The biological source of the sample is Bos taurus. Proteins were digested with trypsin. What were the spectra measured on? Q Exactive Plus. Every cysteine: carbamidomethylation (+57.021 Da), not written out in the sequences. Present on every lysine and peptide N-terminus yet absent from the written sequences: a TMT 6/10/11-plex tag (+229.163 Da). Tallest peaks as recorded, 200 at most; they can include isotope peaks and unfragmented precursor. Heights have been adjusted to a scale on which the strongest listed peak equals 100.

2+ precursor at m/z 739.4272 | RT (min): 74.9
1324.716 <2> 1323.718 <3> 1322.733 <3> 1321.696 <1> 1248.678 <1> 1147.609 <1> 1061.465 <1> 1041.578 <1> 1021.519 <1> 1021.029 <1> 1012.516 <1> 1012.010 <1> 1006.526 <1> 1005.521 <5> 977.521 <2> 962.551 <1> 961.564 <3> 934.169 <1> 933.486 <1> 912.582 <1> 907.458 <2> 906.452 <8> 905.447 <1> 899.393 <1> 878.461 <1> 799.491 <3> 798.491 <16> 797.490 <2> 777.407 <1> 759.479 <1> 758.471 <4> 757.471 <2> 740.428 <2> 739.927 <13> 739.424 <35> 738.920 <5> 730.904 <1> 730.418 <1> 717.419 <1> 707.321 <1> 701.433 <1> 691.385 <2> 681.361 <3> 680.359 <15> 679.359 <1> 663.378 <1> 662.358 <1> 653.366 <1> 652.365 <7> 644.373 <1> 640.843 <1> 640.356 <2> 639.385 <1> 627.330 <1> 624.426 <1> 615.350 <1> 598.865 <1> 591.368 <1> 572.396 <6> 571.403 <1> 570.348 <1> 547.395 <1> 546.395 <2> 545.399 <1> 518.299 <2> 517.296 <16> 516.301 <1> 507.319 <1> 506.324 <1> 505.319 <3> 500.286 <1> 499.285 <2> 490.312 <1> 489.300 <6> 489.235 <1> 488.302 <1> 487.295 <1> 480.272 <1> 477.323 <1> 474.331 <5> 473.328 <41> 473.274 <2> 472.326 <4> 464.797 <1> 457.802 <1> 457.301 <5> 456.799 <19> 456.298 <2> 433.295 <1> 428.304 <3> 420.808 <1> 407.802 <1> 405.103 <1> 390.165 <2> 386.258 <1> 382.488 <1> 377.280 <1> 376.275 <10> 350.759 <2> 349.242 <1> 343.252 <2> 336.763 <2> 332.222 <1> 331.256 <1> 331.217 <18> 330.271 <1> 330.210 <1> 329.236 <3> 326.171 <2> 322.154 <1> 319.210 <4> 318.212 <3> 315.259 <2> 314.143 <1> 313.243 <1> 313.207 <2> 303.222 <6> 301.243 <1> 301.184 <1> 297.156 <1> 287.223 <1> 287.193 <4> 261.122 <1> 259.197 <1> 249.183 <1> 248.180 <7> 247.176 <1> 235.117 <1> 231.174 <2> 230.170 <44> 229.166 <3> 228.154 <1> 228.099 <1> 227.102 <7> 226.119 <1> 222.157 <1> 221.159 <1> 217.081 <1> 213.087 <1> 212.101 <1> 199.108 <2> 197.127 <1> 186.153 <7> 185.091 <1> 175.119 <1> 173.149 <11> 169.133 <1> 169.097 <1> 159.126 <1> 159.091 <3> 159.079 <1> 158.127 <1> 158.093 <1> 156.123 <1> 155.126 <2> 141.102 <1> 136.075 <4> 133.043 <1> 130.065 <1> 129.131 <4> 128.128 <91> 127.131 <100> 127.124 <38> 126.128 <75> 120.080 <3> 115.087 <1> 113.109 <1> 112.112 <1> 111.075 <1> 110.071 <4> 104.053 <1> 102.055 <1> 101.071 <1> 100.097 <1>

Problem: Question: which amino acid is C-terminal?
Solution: That is lysine (K).

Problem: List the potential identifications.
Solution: {"TWYPEVPK": 0.99}

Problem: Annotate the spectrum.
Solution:
376.275	y1
473.328	y2
572.396	y3
701.433	y4
798.491	y5
331.217	b1
517.296	b2
680.359	b3
777.407	b4
906.452	b5
1005.521	b6
456.298	y2-17
499.285	b2-18
303.222	a1
489.300	a2
652.365	a3
878.461	a5
977.521	a6
730.418	parent-18^2
739.424	parent^2
169.133	int(VP-28)
197.127	int(VP)
199.108	int(PE-28)
227.102	int(PE)
261.122	int(YP)
326.171	int(PEV)
390.165	int(YPE)
489.235	int(YPEV)
102.055	imm(E)
136.075	imm(Y)
159.091	imm(W)
230.170	whole tag
126.128	reporter
127.124	reporter
127.131	reporter
128.128	reporter
129.131	reporter
231.174	whole tag isotope
332.222	b1 isotope
377.280	y1 isotope
474.331	y2 isotope
500.286	b2-18 isotope
518.299	b2 isotope
653.366	a3 isotope
681.361	b3 isotope
739.927	parent^2 isotope
740.428	parent^2 2nd isotope
799.491	y5 isotope
907.458	b5 isotope
1006.526	b6 isotope

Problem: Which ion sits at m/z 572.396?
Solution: The ion y3 accounts for m/z 572.396: the last 3 residues (VPK), charge 1+.